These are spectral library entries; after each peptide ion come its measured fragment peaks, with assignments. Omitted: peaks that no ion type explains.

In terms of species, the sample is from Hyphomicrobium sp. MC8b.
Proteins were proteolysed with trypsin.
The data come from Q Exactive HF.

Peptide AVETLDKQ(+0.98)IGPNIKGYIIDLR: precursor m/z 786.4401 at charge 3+
(171.113 m/z, 287) b(2)
(175.119 m/z, 273) y(1)
(187.144 m/z, 59) internal TL-CO
(197.129 m/z, 23) internal TL-H2O
(201.123 m/z, 56) internal VE-CO
(212.103 m/z, 78) internal PN
(213.087 m/z, 71) internal ET-H2O
(215.139 m/z, 29) internal TL
(229.116 m/z, 36) internal VE
(231.098 m/z, 30) internal ET
(244.129 m/z, 97) internal DK
(269.124 m/z, 50) internal GPN
(271.176 m/z, 54) y(2)-NH3
(272.161 m/z, 27) a(3)
(288.203 m/z, 999) y(2)
(300.154 m/z, 56) b(3)
(325.187 m/z, 60) internal PNI
(334.177 m/z, 24) internal GYI
(382.206 m/z, 29) internal IGPN
(383.193 m/z, 30) b(4)-H2O
(401.208 m/z, 36) b(4)
(486.259 m/z, 61) internal LDKQ(+0.98)
(629.398 m/z, 31) y(5)
(736.429 m/z, 25) y(13)++
(757.411 m/z, 54) b(7)
(792.453 m/z, 67) y(6)
(849.485 m/z, 470) y(7)
(868.451 m/z, 48) b(8)-H2O
(869.449 m/z, 50) b(8)-H2O iso1
(886.447 m/z, 79) b(8)
(922.503 m/z, 27) y(16)++
(977.579 m/z, 246) y(8)
(1056.560 m/z, 32) b(10)
(1090.653 m/z, 28) y(9)
(1301.745 m/z, 86) y(11)
(1341.743 m/z, 26) y(12)-NH3
(1358.781 m/z, 219) y(12)
(1471.860 m/z, 58) y(13)
(1600.908 m/z, 27) y(14)
Posterior probability: 0.98